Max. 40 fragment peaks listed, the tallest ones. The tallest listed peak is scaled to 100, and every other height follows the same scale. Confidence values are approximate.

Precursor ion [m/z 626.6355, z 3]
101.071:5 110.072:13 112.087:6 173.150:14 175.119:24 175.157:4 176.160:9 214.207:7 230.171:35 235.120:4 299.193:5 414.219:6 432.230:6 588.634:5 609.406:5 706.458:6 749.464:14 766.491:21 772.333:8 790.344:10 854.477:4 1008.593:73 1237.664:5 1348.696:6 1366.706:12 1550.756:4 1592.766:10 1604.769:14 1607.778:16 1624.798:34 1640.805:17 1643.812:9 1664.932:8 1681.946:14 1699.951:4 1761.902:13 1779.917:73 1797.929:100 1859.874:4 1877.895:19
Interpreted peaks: 175.119 y1 +R, 766.491 y4 +PHK[TMT6plex], 1008.593 y7 +GGQ, 1237.664 y9 +ND, 1366.706 y10 +E, 749.464 y4-NH3, 1348.696 y10-H2O, 414.219 b2-H3PO4, 772.333 b5-H3PO4, 1877.895 p, 101.071 imm(Q), 110.072 imm(H), 112.087 imm(R-NH3), 230.171 cleaved tag
Putative peptide: [TMT6plex]-S[Phospho]DENDGGQPHK[TMT6plex]R 90%
Modified residues: a TMT 6/10/11-plex tag on the N-terminus, phosphorylation on S1 and a TMT 6/10/11-plex tag on K11
Molecular formula: C68[13C]8H123N22[15N]2O29P
Mass error: +0.6 ppm
Explained intensity: 38%
Protein: Nuclear cap-binding protein subunit 1 (NCBP1, Q09161)
Residues: 7-18
Organism: Homo sapiens
Cleavage: one end was not made by the enzyme
Residues the ladder does not order: S1-D2, N4-D5, G6-Q8, P9-K11

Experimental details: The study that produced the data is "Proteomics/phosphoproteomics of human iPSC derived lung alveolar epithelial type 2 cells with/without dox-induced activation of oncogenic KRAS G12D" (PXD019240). The sample analysed here came from Homo sapiens. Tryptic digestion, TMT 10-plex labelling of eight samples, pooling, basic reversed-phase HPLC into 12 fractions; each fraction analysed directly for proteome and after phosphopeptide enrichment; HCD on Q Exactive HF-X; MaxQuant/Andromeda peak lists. Conditions of this sample: strain: iPSC line with NKX2-1 GFP and SFTPC tdTomato reporters; material: iPSC-derived alveolar epithelial type 2 cells; genotype: doxycycline-inducible KRAS G12D in AAVS1; extract: phosphopeptide enrichment; tmt mix: doxycycline vs vehicle. The proteins had been digested by trypsin. Instrument: Q Exactive HF-X. Processing: isotope clusters collapsed and converted to charge 1; other peaks left as measured.